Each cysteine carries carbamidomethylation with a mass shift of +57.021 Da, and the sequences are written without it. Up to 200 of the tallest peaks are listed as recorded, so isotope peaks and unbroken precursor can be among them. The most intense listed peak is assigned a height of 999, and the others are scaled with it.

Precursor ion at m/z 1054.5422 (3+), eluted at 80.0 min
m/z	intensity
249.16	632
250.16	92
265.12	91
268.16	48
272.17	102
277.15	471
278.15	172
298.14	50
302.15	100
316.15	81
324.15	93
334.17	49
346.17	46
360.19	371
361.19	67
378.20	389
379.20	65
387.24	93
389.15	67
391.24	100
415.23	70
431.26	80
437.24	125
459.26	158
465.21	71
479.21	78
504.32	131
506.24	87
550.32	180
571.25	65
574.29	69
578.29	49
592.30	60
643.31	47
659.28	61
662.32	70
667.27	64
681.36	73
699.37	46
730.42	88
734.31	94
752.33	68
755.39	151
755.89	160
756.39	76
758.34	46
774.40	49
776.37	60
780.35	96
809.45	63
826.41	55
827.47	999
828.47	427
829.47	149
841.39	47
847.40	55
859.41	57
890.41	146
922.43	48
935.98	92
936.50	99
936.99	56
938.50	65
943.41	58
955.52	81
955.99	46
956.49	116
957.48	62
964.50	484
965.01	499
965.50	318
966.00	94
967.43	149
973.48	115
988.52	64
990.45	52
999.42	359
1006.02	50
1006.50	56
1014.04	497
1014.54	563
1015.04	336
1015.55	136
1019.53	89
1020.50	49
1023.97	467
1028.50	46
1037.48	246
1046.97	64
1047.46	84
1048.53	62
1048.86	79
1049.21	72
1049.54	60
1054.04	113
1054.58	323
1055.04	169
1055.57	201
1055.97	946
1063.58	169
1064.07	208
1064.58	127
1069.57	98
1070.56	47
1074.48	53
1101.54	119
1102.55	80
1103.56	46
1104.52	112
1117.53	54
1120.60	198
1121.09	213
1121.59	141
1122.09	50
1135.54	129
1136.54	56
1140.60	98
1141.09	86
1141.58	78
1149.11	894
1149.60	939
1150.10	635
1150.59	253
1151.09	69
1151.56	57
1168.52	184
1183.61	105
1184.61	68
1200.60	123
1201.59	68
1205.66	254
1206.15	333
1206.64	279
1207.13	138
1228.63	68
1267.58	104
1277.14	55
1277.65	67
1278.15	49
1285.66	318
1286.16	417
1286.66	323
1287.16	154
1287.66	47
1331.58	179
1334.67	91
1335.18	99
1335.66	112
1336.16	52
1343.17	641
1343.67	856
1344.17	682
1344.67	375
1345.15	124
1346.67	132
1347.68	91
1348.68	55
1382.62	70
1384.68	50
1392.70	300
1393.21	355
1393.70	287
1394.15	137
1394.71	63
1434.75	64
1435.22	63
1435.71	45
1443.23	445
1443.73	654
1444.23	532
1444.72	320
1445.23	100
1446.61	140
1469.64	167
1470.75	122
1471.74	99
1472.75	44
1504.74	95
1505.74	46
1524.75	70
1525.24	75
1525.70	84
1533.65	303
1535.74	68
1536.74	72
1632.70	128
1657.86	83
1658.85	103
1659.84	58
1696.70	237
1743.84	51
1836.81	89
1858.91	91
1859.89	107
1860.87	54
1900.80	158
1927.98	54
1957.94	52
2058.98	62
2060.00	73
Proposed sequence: IYTVDCLGNVVGGRPTIYNNQPPELLMK
Chance of being right: 99%
Calculated mass: 3160.6049 Da
Precursor error: -0.0 ppm
Share of listed intensity explained: 65%
Backbone bonds with an ion: 21 of 27
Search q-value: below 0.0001
Protein: Bleomycin hydrolase (100117484, A0A7M7H9Q7)
Protein positions: 286-313
Order not fixed by the main ion series: G13-R14, P15-I17, P23-E24, L26-K28
Peaks accounted for: 391.24 y3, 504.32 y4, 730.42 y6, 827.47 y7, 955.52 y8, 1069.57 y9, 1183.61 y10, 1346.67 y11, 1657.86 y14, 935.98 y16²⁺, 1927.98 y17, 964.50 y17²⁺, 1014.04 y18²⁺, 1063.58 y19²⁺, 1120.60 y20²⁺, 1149.11 y21²⁺, 1205.66 y22²⁺, 1285.66 y23²⁺, 1343.17 y24²⁺, 1392.70 y25²⁺, 1443.23 y26²⁺, 1524.75 y27²⁺, 277.15 b2, 378.20 b3, 592.30 b5, 752.33 b6, 922.43 b8, 1135.54 b10, 1504.74 b14, 809.45 y7-H2O, 938.50 y8-NH3, 955.99 y17-NH3²⁺, 1140.60 y21-NH3²⁺, 1277.14 y23-NH3²⁺, 1334.67 y24-NH3²⁺, 360.19 b3-H2O, 459.26 b4-H2O, 574.29 b5-H2O, 734.31 b6-H2O, 847.40 b7-H2O, 1117.53 b10-H2O, 249.16 a2, 1048.53 precursor-H2O³⁺, 265.12 internal YT, 298.14 internal TVD-H2O, 316.15 internal TVD, 324.15 internal PPE, 389.15 internal DCL, 437.24 internal PPEL, 479.21 internal YTVD, 681.36 internal PPELLM, 250.16 a2 isotope, 361.19 b3-H2O isotope, 379.20 b3 isotope, 828.47 y7 isotope, 829.47 y7 2nd isotope, 965.01 y17²⁺ isotope, 965.50 y17²⁺ 2nd isotope, 1014.54 y18²⁺ isotope, 1015.04 y18²⁺ 2nd isotope, 1015.55 y18²⁺ 3rd isotope, 1048.86 precursor-H2O³⁺ isotope, 1064.07 y19²⁺ isotope, 1064.58 y19²⁺ 2nd isotope, 1070.56 y9 isotope, 1121.09 y20²⁺ isotope, 1121.59 y20²⁺ 2nd isotope, 1122.09 y20²⁺ 3rd isotope, 1136.54 b10 isotope, 1149.60 y21²⁺ isotope, 1150.10 y21²⁺ 2nd isotope, 1150.59 y21²⁺ 3rd isotope, 1184.61 y10 isotope, 1206.15 y22²⁺ isotope, 1206.64 y22²⁺ 2nd isotope, 1207.13 y22²⁺ 3rd isotope, 1277.65 y23-NH3²⁺ isotope, 1278.15 y23-NH3²⁺ 2nd isotope, 1286.16 y23²⁺ isotope, 1286.66 y23²⁺ 2nd isotope, 1287.16 y23²⁺ 3rd isotope, 1335.18 y24-NH3²⁺ isotope, 1343.67 y24²⁺ isotope, 1344.17 y24²⁺ 2nd isotope, 1344.67 y24²⁺ 3rd isotope, 1347.68 y11 isotope, 1348.68 y11 2nd isotope, 1393.21 y25²⁺ isotope, 1393.70 y25²⁺ 2nd isotope, 1443.73 y26²⁺ isotope, 1444.23 y26²⁺ 2nd isotope, 1444.72 y26²⁺ 3rd isotope, 1505.74 b14 isotope

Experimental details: Sample: Nasonia vitripennis. For digestion, trypsin was used. For these measurements the instrument was Q Exactive HF.